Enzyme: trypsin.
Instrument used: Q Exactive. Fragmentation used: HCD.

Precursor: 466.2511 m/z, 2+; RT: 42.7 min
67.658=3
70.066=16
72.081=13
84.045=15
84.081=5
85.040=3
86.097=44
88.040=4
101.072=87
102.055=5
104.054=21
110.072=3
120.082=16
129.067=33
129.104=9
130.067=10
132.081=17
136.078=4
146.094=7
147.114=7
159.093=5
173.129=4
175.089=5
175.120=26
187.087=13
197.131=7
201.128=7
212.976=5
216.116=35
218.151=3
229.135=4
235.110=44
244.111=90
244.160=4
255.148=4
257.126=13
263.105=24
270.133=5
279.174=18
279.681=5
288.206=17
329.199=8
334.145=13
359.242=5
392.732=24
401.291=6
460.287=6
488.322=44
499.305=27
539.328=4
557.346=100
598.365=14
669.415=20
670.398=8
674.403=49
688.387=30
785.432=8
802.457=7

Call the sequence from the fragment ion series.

Precursor m/z 466.2511, charge 2+, neutral mass 930.488 Da.

y ions read from the C-terminal end; the starting point is water plus a proton (19.018):
y1 175.120: +156.102 = R
y2 288.206: +113.086 = L/I
y3 359.242: +71.036 = A
y4 460.287: +101.045 = T
y5 557.346: +97.059 = P
y6 688.387: +131.041 = M
Last y ion to MH+: 243.11 = tentatively D + K, or G + W, order unknown

Partial sequence: [243.11]MPTALR. Each L may be isoleucine.

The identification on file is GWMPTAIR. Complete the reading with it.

The gap of 243.11 is GW, calculated 243.101.
Its calculated mass is 930.475 Da, and the precursor gives 930.488.

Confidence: confident, 99%
Peak labels:
m/z 557.346: y5
m/z 244.111: b2
m/z 86.097: imm L/I
m/z 216.116: a2
m/z 688.387: y6
m/z 175.120: y1
m/z 104.054: imm M
m/z 279.174: y5++
m/z 288.206: y2
m/z 70.066: imm P
m/z 460.287: y4
m/z 159.093: imm W
m/z 359.242: y3
m/z 539.328: y5-H2O